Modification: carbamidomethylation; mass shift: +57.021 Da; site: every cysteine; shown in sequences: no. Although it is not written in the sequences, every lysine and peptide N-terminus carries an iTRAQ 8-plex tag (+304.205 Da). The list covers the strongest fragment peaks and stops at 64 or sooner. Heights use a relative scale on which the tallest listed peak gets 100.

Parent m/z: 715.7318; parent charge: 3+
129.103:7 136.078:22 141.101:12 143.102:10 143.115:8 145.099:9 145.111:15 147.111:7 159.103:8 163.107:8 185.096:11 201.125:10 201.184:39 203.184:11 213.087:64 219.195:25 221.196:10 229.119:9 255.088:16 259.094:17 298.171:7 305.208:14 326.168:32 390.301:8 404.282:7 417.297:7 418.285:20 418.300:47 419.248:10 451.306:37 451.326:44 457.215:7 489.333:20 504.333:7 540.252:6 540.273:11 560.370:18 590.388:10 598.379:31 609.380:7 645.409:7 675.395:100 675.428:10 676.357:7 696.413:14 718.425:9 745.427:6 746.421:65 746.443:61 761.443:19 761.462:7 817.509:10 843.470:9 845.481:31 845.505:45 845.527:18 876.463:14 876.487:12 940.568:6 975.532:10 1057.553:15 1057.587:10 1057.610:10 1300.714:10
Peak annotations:
136.078,imm. Y
390.301,a(1)
418.300,b(1)
451.326,y(1)
489.333,b(2)
560.370,b(3)
598.379,y(2)
675.395,b(4)
746.443,b(5)
761.443,y(3)
817.509,a(6)
845.505,b(6)
876.487,y(4)
975.532,y(5)
1057.587,b(8)
1300.714,y(8)
Plausible peptides:
1) IAADAVPDLVDYFK | 99%
Modifications: only the fixed ones; Monoisotopic mass: 2144.1979 Da; Error: -11.3 ppm; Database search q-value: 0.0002; Order not fixed by the main ion series: P7-D8

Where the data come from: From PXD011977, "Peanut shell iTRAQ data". The biological source of the sample is Arachis hypogaea. Proteomic identification and quantitation of peanut shells under different treatment conditions. Samples were iTRAQ-labelled, pooled into two multiplexed sets, and each set was separated into high-pH reversed-phase fractions analysed by LC-MS/MS. Sample details: run type: fraction series; material: shell; extract: high-pH reversed-phase peptide fraction; itraq channels: mixed treatment conditions. The proteins underwent trypsin digestion. Analysis was carried out on TripleTOF 5600.